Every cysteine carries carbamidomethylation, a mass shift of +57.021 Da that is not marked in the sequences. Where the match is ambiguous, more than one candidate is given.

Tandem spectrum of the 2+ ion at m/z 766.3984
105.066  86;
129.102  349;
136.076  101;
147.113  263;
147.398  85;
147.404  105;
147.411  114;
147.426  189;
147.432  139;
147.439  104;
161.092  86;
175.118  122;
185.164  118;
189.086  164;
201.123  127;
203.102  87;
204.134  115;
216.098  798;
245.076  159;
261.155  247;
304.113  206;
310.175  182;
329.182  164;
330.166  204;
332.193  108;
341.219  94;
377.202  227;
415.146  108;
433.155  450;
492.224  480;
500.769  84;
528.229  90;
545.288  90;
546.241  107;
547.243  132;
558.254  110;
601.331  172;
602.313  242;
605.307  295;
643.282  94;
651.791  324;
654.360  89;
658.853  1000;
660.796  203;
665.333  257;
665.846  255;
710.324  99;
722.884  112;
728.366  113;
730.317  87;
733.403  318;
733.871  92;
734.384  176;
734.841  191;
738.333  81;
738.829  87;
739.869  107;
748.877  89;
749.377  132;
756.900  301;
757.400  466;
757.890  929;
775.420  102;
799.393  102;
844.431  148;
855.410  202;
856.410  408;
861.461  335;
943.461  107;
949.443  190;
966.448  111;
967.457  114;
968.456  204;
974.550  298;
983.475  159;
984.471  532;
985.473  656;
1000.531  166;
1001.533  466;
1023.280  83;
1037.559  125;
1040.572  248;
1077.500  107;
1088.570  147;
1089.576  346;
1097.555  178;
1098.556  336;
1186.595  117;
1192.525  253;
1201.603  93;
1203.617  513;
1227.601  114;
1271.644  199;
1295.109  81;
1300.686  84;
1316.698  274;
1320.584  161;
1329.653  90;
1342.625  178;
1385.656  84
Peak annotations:
y(1)-18 129.102
y(1) 147.113
y(2) 204.134
b(2) 216.098
y(3) 261.155
b(3) 329.182
y(4) 332.193
y(5) 492.224
y(10)^2+ 545.288
b(5) 558.254
y(11)^2+ 602.313
y(6) 605.307
y(12)^2+ 658.853
y(13)^2+ 722.884
y(7) 733.403
precursor-18^2+ 757.400
precursor-17^2+ 757.890
b(7) 799.393
y(8)-17 844.431
y(8) 861.461
y(9) 974.550
b(9) 1040.572
y(10) 1089.576
y(11)-17 1186.595
y(11) 1203.617
b(11) 1271.644
y(12) 1316.698
Candidate: SQLNDLQKICAGGK (confidence 0.99)
Modified residues: only the fixed ones
Formula: C63H110N20O22S
Bond coverage: 13 of 13
Precursor neutral mass: 1530.782 Da
Residues whose order the peaks leave open: none

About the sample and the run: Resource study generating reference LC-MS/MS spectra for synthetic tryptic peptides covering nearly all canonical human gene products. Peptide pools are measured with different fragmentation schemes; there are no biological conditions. Sample details: run type: standard. How were the ions fragmented? By HCD. Source: synthetic peptides.